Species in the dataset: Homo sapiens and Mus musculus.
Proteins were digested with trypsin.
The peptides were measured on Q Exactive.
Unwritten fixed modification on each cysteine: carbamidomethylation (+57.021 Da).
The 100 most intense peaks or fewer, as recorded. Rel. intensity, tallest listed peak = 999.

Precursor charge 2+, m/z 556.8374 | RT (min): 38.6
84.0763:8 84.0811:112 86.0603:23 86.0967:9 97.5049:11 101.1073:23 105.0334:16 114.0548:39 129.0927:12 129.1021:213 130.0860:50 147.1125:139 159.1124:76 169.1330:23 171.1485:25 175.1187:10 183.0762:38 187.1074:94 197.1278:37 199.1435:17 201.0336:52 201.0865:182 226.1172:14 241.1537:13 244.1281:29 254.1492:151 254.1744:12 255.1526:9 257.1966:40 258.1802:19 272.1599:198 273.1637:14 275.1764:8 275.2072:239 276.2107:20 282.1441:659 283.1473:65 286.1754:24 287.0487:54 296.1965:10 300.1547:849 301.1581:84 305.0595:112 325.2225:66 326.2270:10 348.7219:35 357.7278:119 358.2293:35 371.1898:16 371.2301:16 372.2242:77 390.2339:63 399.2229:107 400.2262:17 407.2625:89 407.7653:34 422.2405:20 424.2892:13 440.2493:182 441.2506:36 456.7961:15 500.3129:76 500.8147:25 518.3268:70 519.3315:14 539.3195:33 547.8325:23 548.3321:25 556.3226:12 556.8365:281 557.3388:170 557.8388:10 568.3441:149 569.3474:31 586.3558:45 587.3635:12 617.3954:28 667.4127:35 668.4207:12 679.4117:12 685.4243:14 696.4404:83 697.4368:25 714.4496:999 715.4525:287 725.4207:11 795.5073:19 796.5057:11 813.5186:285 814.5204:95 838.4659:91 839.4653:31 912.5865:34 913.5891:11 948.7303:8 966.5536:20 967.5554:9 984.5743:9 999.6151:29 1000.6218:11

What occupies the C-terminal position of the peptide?
K (lysine).

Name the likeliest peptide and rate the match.
(+42.01)-ASVVPVKDKK
Assignment confidence: 0.99

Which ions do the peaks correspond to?
147.1125 = y1 +K, 275.2072 = y2 +K, 390.2339 = y3 +D, 518.3268 = y4 +K, 617.3954 = y5 +V, 714.4496 = y6 +P, 357.7278 = y6^2, 813.5186 = y7 +V, 407.2625 = y7^2, 912.5865 = y8 +V, 456.7961 = y8^2, 999.6151 = y9 +S, 500.3129 = y9^2, 114.0548 = b1 +(+42.01)-A, 201.0865 = b2 +S, 300.1547 = b3 +V, 399.2229 = b4 +V, 838.4659 = b8, 966.5536 = b9 +K, 129.1021 = y1-H2O, 130.0860 = y1-NH3, 257.1966 = y2-H2O, 258.1802 = y2-NH3, 372.2242 = y3-H2O, 696.4404 = y6-H2O, 348.7219 = y6-H2O^2, 795.5073 = y7-H2O, 183.0762 = b2-H2O, 282.1441 = b3-H2O, 86.0603 = a1, 272.1599 = a3, 371.2301 = a4, 547.8325 = prec-H2O^2, 556.8365 = prec^2, 159.1124 = int(SV-CO), 169.1330 = int(VP-CO), 171.1485 = int(VV-CO), 187.1074 = int(SV), 197.1278 = int(VP), 199.1435 = int(VV), 244.1281 = int(KD), 286.1754 = int(SVV), 296.1965 = int(VVP), 325.2225 = int(PVK), 424.2892 = int(VPVK), 440.2493 = int(PVKD), 568.3441 = int(PVKDK), 84.0811 = immonium K-NH3, 101.1073 = immonium K, 273.1637 = a3 13C, 276.2107 = y2 13C, 283.1473 = b3-H2O 13C, 301.1581 = b3 13C, 326.2270 = int(PVK) 13C, 358.2293 = y6^2 13C, 400.2262 = b4 13C, 407.7653 = y7^2 13C, 441.2506 = int(PVKD) 13C, 500.8147 = y9^2 13C, 519.3315 = y4 13C, 548.3321 = prec-H2O^2 13C, 557.3388 = prec^2 13C, 557.8388 = prec^2 13C2, 569.3474 = int(PVKDK) 13C, 715.4525 = y6 13C, 796.5057 = y7-H2O 13C, 814.5204 = y7 13C, 839.4653 = b8 13C, 913.5891 = y8 13C, 967.5554 = b9 13C, 1000.6218 = y9 13C

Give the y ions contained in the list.
y1, y2, y3, y4, y5, y6, y7, y8 and y9.

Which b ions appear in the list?
b1, b2, b3, b4, b8 and b9.

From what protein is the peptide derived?
Isoform 2 of ATP synthase F(0) complex subunit f, mitochondrial (ATP5MF, P56134-2, Homo sapiens), residues 2 to 11.